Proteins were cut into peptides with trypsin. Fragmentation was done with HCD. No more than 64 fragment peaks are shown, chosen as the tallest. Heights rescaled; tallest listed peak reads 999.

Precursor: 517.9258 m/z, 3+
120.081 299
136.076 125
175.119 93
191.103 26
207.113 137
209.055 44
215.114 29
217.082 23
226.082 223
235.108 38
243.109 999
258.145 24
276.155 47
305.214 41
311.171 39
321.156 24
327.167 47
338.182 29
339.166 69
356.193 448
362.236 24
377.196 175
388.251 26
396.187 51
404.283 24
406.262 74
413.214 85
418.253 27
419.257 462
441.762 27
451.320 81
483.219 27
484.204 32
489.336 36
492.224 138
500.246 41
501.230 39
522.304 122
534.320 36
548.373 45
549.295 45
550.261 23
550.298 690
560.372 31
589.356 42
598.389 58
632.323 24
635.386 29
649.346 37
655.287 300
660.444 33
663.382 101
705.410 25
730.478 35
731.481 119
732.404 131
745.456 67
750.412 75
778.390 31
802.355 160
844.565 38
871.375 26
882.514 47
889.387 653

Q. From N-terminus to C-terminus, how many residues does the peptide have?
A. Residues: 10.

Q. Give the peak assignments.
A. 120.08 imm(F) | 136.08 imm(Y) | 175.12 y_1 | 207.11 int SF-CO | 235.11 int SF | 305.21 tag ion | 377.20 y_3 | 419.26 b_1 | 492.22 y_4 | 522.30 a_2 | 550.30 b_2 | 635.39 a_3 | 655.29 y_5 | 663.38 b_3 | 732.40 b_4-H2O | 750.41 b_4 | 802.36 y_6 | 871.38 y_7-H2O | 889.39 y_7

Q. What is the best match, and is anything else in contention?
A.
  (+304.21)-NMISFYDMAR - very high, 99%

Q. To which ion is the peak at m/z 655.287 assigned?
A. The peak at m/z 655.287 is assigned to y_5, which represents the last 5 residues (YDMAR), charge 1+.

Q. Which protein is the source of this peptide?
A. V-type proton ATPase catalytic subunit A (Atp6v1a, P50516), residues 543 to 552.

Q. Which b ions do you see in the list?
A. b1, b2, b3 and b4.

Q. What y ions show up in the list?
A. y1, y3, y4, y5, y6 and y7.